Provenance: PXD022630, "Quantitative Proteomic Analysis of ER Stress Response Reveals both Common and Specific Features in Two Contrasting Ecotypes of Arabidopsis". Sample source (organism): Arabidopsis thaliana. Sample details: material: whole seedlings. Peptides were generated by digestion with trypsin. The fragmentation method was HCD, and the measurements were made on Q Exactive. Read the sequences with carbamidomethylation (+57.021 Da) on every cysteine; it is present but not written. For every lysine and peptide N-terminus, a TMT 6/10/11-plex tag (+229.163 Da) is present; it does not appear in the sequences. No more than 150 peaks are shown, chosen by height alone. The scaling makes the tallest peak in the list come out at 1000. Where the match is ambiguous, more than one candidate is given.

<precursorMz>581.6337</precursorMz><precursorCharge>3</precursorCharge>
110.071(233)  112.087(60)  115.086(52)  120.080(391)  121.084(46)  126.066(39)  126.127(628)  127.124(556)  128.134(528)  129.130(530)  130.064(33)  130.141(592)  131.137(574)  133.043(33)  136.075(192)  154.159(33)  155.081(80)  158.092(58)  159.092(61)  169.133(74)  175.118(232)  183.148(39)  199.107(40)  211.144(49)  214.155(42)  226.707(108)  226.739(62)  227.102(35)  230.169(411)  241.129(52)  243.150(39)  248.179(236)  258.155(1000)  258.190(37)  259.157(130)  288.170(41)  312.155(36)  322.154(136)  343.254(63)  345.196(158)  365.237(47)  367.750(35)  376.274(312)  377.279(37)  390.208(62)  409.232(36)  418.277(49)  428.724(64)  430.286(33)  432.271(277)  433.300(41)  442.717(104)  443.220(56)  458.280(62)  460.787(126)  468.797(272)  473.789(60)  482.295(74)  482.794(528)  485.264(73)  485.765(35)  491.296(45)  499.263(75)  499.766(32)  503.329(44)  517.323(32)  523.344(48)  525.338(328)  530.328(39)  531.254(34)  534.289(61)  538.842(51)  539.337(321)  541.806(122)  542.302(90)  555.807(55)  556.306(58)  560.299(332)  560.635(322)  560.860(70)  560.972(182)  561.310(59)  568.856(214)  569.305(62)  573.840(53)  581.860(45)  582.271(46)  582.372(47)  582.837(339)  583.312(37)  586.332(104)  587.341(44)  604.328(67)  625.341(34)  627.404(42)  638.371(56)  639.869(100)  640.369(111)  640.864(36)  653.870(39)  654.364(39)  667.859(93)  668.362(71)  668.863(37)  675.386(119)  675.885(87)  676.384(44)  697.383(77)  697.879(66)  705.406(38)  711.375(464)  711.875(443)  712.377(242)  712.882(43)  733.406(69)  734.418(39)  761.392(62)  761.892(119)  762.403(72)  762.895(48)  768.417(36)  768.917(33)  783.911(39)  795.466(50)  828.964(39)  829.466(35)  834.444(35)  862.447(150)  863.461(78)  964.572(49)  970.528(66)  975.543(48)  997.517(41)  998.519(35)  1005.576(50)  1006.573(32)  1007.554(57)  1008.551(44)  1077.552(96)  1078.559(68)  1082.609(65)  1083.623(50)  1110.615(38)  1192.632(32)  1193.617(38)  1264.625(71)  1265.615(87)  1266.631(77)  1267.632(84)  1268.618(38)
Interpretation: DLQFELIPVDM(ox)R + a sodium ion in place of a proton (+21.982 Da) (site open)
Confidence in the match: 40%
Neutral mass: 1741.879 Da
Fragment matches: 112.087 is imm(R-NH3), 120.080 is imm(F), 121.084 is imm(F)+i, 126.127 is reporter ion, 127.124 is reporter ion, 128.134 is reporter ion, 129.130 is reporter ion, 130.141 is reporter ion, 131.137 is reporter ion, 158.092 is y(1)-NH3, 175.118 is y(1), 230.169 is cleaved tag, 258.155 is y(2)-CH4SO, 259.157 is y(2)-CH4SO+i, 322.154 is y(2), 345.196 is b(1), 430.286 is a(2), 458.280 is b(2), 560.299 is precursor-CH4SO(3+), 560.635 is precursor-CH4SO(3+)+i, 560.972 is precursor-CH4SO(3+)+2i, 561.310 is precursor-CH4SO(3+)+3i, 569.305 is b(3)-NH3, 586.332 is b(3), 587.341 is b(3)+i, 705.406 is a(4), 733.406 is b(4), 734.418 is b(4)+i, 795.466 is y(7)-CH4SO, 997.517 is b(6), 998.519 is b(6)+i